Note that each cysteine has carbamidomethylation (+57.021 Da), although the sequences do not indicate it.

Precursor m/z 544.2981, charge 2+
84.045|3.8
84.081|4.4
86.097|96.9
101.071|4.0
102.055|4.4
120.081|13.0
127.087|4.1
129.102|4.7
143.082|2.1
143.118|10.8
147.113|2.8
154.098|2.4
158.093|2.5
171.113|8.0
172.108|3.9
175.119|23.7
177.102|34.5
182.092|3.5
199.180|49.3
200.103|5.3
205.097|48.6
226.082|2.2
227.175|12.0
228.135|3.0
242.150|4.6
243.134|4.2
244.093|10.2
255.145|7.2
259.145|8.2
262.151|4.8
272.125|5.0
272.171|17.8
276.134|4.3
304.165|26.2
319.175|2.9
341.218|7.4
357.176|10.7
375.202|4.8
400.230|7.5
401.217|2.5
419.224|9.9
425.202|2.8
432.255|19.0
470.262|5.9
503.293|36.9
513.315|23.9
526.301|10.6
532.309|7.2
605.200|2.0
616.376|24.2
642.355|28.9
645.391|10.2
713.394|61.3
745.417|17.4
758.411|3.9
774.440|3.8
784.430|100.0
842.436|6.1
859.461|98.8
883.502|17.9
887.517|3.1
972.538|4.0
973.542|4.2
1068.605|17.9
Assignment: GFVAAELQPR
Match confidence: firm, 99%
Could also be: nothing close
Mods: none
Precursor error: -0.5 ppm
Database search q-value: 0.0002
Neutral mass: 1086.582 Da
Order not shown by the fragments: G1-F2
Peak assignments: 84.045 -> imm E-H2O | 86.097 -> imm L/I | 101.071 -> imm Q | 102.055 -> imm E | 120.081 -> imm F | 143.082 -> int(AA) | 143.118 -> int(VA-CO) | 158.093 -> y1-NH3 | 171.113 -> int(VA) | 175.119 -> y1 | 177.102 -> a2 | 205.097 -> b2 | 242.150 -> int(LQ) | 243.134 -> int(EL) | 255.145 -> y2-NH3 | 272.125 -> int(AAE) | 272.171 -> y2 | 304.165 -> b3 | 375.202 -> b4 | 400.230 -> y3 | 513.315 -> y4 | 642.355 -> y5 | 713.394 -> y6 | 784.430 -> y7 | 883.502 -> y8

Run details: The sample material stems from Pseudomonas aeruginosa BWHPSA046. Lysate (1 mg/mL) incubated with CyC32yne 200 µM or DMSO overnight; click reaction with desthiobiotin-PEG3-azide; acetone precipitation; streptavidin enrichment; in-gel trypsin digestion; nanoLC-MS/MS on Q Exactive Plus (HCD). The sample: strain: PAO1; material: total cell lysate; extract: streptavidin enrichment of desthiobiotin-clicked proteins. Proteolysis was carried out with trypsin. MS/MS acquired on Q Exactive Plus. Peaks come from MaxQuant's processed lists, in which most multiply charged fragments are given as 1+.